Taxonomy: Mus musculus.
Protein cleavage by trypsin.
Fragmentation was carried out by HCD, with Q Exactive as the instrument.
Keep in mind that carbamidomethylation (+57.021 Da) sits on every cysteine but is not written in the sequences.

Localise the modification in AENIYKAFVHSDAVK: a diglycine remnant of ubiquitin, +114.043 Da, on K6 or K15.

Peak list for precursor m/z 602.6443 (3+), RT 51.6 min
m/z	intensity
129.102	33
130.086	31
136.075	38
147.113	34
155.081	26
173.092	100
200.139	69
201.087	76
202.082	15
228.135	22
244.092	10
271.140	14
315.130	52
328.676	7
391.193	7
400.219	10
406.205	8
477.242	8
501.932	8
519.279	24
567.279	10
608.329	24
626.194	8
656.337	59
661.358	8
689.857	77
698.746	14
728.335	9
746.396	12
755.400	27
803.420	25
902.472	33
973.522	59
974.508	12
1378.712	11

Judged by y_1 at 147.113, y_6 at 656.337 and y_9 at 973.522, the fit is to K6 and not to K15. The location is K6: AENIYK(+114.04)AFVHSDAVK.

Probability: 99%
Marked peaks: 173.092 is a_2, 689.857 is y_11^2+, 201.087 is b_2, 200.139 is NI-CO internal, 656.337 is y_6, 973.522 is y_9, 315.130 is b_3, 136.075 is Y immonium, 147.113 is y_1, 902.472 is y_8, 129.102 is y_1-H2O, 130.086 is y_1-NH3, 755.400 is y_7, 803.420 is y_13^2+, 608.329 is y_10^2+, 519.279 is y_5, 228.135 is NI internal, 746.396 is y_12^2+, 1378.712 is y_11, 567.279 is b_9-NH3^2+, 244.092 is EN internal, 477.242 is YK(+114.04)A internal, 406.205 is YK(+114.04) internal, 328.676 is y_6^2+